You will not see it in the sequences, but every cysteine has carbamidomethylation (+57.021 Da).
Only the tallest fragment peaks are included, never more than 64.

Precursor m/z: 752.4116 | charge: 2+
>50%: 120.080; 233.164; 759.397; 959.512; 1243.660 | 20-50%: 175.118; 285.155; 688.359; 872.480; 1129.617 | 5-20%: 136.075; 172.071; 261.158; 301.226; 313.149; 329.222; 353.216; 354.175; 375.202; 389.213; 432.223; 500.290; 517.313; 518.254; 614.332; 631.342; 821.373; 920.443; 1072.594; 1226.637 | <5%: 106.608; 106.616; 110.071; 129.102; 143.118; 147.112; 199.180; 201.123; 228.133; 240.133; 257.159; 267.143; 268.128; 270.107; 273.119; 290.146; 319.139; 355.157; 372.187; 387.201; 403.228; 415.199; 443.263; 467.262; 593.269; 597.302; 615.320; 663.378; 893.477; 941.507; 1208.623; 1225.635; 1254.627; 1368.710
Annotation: y1 +R at 175.118, y2 +D at 290.146, y3 +V at 389.213, y4 +E at 518.254, y5 +I at 631.342, y6 +G at 688.359, y7 +A at 759.397, y8 +L at 872.480, y9 +S at 959.512, y10 +L at 1072.594, y11 +G at 1129.617, y12 +N at 1243.660, b2 +FI at 261.158, b3 +N at 375.202, b4 +G at 432.223, y2-NH3 at 273.119, y3-NH3 at 372.187, y9-H2O at 941.507, y12-NH3 at 1226.637, b4-NH3 at 415.199, b6-H2O at 614.332, a2 at 233.164, internal-NG at 172.071, internal-LS at 201.123, internal-IN at 228.133, internal-ING at 285.155, imm F at 120.080
Peptide call: FINGLSLAGIEVDR (prob. 99%)
PTMs: none | Precursor mass error: -0.4 ppm | Explained intensity: 81% | Bonds covered: 12 of 13 | Order not fixed by the main ion series: F1-I2

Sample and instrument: enzyme=trypsin. Instrument = Q Exactive; fragmentation = HCD.